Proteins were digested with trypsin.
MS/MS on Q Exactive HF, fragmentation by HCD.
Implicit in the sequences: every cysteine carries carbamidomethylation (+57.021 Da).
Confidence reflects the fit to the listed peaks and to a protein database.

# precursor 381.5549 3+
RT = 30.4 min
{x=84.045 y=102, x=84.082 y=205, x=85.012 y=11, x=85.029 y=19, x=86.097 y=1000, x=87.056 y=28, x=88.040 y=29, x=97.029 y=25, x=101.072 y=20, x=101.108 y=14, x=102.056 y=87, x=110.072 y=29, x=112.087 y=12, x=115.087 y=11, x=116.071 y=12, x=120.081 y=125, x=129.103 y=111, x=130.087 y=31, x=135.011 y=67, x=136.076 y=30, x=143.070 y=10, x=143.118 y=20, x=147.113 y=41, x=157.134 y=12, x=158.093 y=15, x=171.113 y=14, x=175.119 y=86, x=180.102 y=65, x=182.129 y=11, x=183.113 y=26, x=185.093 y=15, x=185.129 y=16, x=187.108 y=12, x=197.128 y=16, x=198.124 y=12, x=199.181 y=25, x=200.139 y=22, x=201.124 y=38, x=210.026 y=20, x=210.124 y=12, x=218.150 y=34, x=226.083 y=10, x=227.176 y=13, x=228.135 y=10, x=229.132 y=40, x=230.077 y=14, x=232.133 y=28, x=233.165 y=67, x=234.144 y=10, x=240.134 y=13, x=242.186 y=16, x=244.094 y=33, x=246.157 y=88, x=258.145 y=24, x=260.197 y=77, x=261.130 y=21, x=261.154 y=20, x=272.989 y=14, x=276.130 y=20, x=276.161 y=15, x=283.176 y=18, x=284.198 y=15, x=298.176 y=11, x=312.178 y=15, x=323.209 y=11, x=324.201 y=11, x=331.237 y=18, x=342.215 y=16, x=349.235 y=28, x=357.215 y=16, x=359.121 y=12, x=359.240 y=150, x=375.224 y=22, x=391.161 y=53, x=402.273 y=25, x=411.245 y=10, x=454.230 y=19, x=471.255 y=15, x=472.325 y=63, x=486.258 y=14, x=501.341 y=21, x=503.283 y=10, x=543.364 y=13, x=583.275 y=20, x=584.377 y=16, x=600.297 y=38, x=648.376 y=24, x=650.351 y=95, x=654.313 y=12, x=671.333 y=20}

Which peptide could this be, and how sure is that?
KLDNEALLAR - 0.99

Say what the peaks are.
mz,ion
175.12,y1
246.16,y2
359.24,y3
472.33,y4
543.36,y5
242.19,b2
357.22,b3
471.26,b4
600.30,b5
671.33,b6
158.09,y1-NH3
229.13,y2-NH3
342.22,y3-NH3
454.23,b4-NH3
583.28,b5-NH3
654.31,b6-NH3
101.11,a1
157.13,int(AL-CO)
185.13,int(AL)
199.18,int(LL-CO)
226.08,int(NE-H2O)
227.18,int(LL)
230.08,int(DN)
244.09,int(NE)
359.12,int(DNE)
84.05,imm. E-H2O
84.08,imm. K-NH3
86.10,imm. L/I
87.06,imm. N
88.04,imm. D
102.06,imm. E
112.09,imm. R-NH3

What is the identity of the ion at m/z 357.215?
m/z 357.215 is assigned as b3, that is, the first 3 residues (KLD), charge 1+.

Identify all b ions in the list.
b2, b3, b4, b5 and b6.

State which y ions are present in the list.
y1, y2, y3, y4 and y5.

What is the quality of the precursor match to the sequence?
With a calculated m/z of 381.5558, the error comes to -2.3 ppm.